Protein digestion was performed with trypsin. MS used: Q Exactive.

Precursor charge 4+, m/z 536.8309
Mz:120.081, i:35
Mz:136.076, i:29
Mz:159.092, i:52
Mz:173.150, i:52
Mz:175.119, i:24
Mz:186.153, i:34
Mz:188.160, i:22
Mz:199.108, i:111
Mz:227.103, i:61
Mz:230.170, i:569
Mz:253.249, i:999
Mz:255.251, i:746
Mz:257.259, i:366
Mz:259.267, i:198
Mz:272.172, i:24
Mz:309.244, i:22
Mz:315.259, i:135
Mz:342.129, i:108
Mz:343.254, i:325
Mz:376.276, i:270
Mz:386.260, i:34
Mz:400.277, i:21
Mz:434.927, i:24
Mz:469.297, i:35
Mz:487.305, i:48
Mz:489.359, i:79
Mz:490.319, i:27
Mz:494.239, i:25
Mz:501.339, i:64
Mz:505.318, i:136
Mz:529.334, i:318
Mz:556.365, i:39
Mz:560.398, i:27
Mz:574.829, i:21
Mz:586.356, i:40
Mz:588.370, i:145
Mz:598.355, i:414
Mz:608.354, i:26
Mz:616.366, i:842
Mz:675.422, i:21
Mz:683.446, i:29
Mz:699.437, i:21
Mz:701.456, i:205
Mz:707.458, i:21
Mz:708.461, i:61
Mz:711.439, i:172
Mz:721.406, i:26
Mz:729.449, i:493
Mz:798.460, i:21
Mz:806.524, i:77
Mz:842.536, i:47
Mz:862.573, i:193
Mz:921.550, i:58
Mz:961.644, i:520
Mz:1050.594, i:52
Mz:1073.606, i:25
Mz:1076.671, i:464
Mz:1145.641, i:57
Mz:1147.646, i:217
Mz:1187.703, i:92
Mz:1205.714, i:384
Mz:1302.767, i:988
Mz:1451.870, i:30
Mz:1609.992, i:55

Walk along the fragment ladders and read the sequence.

The precursor ion at m/z 536.8309 carries charge 4+, so its neutral mass is 2143.294 Da.

y series (read from the C-terminus; start 19.018, water plus a proton):
y1 376.276: +357.258 = K(+229.16)
y2 505.318: +129.042 = E
y3 862.573: +357.255 = K(+229.16)
y4 961.644: +99.071 = V
y5 1076.671: +115.027 = D
y6 1205.714: +129.043 = E
y7 1302.767: +97.053 = P
What remains between the final y ion and the whole peptide (MH+)? 841.53 = an unread stretch

b ions, from the N-terminus, starting at a proton (1.007):
b1 343.254: +342.247 = L/I with the terminal +229.16
b2 529.334: +186.080 = W
b3 616.366: +87.032 = S
b4 729.449: +113.083 = L/I
b5 842.536: +113.087 = L/I

Calculated mass 2143.286 Da; matched peptide (+229.16)-LWSLIPEDVK(+229.16)EK(+229.16). The mass differences alone cannot distinguish L from I.

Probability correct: 99%
Interpreted peaks: 159.092 = Imm-W; 199.108 = internal PE-CO; 227.103 = internal PE; 230.170 = intact tag; 315.259 = a1; 342.129 = internal PED; 343.254 = b1; 376.276 = y1; 434.927 = y7^3+; 487.305 = y2-H2O; 501.339 = a2; 505.318 = y2; 529.334 = b2; 588.370 = a3; 598.355 = b3-H2O; 616.366 = b3; 701.456 = a4; 711.439 = b4-H2O; 729.449 = b4; 798.460 = internal PEDVK(+229.16); 842.536 = b5; 862.573 = y3; 961.644 = y4; 1076.671 = y5; 1187.703 = y6-H2O; 1205.714 = y6; 1302.767 = y7